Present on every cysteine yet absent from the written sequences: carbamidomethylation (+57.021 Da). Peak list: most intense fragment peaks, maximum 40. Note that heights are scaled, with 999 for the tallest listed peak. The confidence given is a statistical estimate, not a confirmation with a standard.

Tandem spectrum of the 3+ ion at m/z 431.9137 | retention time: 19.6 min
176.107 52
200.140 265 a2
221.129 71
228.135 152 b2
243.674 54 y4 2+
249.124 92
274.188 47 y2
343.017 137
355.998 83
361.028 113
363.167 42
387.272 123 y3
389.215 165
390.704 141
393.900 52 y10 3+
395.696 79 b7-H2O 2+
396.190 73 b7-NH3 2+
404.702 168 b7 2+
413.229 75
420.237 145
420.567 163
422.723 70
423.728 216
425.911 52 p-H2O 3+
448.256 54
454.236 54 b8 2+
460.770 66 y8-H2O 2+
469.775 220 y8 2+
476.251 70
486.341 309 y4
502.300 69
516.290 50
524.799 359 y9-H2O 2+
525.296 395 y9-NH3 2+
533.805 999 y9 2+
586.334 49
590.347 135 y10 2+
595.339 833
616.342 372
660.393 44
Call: NLQEHSVVLVR
Estimated probability: 99%
PTMs: none
Molecular formula: C56H96N18O17
Calculated monoisotopic mass: 1292.7201 Da
Bonds covered: 6 of 10
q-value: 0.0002
Protein's organism: Staphylococcus aureus
Peptide ends: one end was not made by the enzyme

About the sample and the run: Material from Staphylococcus aureus was analysed. Recorded for this sample: strain: USA300 JE2; material: cells; medium: tryptic soy agar with 100 mM MgCl2; time: 24 h growth; extract: streptavidin enrichment of probe-labelled proteins. For digestion, trypsin was used. The fragmentation method was CID, and the measurements were made on LTQ Orbitrap.